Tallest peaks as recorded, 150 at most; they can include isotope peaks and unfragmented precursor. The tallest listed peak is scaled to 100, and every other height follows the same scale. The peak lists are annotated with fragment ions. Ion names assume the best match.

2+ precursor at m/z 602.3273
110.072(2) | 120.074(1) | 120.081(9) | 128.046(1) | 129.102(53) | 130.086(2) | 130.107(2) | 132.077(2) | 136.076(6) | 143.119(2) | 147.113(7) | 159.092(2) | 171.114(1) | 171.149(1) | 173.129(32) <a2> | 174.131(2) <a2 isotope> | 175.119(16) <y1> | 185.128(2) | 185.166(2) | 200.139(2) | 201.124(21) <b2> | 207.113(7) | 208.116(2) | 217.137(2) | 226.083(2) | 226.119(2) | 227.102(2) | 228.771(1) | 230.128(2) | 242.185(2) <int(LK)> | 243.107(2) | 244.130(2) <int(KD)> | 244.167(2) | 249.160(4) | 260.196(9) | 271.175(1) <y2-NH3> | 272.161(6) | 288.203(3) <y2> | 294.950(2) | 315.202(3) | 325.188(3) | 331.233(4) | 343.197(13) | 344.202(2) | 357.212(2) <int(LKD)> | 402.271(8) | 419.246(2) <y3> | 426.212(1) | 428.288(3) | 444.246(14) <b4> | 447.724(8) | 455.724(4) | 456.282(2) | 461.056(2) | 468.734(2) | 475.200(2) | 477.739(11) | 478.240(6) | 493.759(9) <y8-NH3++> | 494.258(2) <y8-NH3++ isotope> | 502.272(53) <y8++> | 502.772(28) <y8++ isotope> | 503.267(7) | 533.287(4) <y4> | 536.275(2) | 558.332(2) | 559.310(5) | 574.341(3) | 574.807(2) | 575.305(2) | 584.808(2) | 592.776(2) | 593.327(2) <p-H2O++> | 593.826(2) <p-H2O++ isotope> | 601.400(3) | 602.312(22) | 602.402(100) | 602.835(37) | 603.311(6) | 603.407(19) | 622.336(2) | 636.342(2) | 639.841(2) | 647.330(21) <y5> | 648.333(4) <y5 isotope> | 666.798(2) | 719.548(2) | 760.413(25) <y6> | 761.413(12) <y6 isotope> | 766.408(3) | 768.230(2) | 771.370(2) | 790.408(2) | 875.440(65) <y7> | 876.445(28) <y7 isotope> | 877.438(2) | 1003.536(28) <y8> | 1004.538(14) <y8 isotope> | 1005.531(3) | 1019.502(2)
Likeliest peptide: SLKDINNMIR
Confidence: 0.99
PTMs: none; Calculated mass: 1202.6441 Da; Share of listed intensity explained: 47%; Bond coverage: 8 of 9; Measured neutral mass: 1202.640 Da

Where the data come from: Material from Homo sapiens was analysed. enzyme=trypsin. The method of fragmentation was HCD.